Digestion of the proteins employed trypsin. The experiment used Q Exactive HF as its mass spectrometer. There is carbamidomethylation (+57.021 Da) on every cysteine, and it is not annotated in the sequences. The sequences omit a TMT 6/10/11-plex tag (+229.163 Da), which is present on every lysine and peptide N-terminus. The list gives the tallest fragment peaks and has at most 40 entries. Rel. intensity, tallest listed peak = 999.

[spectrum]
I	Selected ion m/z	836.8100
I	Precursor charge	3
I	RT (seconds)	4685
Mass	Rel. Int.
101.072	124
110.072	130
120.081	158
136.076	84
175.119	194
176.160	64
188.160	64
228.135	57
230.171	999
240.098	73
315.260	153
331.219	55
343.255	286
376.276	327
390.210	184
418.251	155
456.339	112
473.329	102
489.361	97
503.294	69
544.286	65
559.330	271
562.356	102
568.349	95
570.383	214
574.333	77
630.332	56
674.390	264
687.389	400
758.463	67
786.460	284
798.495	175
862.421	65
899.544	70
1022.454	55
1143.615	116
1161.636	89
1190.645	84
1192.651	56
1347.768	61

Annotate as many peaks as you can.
{"376.276": "y1", "562.356": "y2", "568.349": "y5++", "1347.768": "y7", "674.390": "y7++", "343.255": "b1", "456.339": "b2", "570.383": "b3", "798.495": "b5", "1161.636": "b8", "315.260": "a1", "120.081": "imm F", "230.171": "intact tag"}

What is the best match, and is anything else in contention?
LINIDFTDPDESKWK
Probability: 0.99